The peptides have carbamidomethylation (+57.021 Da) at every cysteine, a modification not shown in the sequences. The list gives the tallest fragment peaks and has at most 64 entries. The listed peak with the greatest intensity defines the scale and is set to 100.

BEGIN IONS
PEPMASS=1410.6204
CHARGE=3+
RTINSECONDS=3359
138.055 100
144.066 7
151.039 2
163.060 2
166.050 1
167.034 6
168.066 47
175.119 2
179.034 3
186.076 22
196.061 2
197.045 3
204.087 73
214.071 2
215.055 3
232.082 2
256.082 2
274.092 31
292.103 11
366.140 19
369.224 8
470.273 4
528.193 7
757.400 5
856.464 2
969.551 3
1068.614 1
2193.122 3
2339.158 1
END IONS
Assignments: oxonium HexNAc fragment = 138.055 | oxonium HexNAc fragment = 144.066 | oxonium HexNAc-2H2O = 168.066 | y1 = 175.119 | oxonium HexNAc-H2O = 186.076 | oxonium HexNAc = 204.087 | oxonium HexHexNAc = 366.140 | y3 = 369.224 | y4 = 470.273 | oxonium Hex2HexNAc = 528.193 | y6 = 757.400 | y7 = 856.464 | y8 = 969.551 | y9 = 1068.614 | Y1 = 2193.122 | Y1+Fuc = 2339.158
Sequence: FINETESTVIVTWTPPR with an N-glycan of about 2239 Da, composition not settled, taking the precursor as the M+1 isotope peak
Estimated confidence: high
Measured neutral mass: 4228.839 Da

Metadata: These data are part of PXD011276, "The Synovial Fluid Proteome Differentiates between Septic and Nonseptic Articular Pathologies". Sample source (organism): Equus caballus. Sample conditions: material: synovial fluid; health: osteoarthritis; extract: ProteoMiner low-abundance protein enrichment, on-bead tryptic digest. Digestion of the proteins employed trypsin. Acquisition was done on Q Exactive.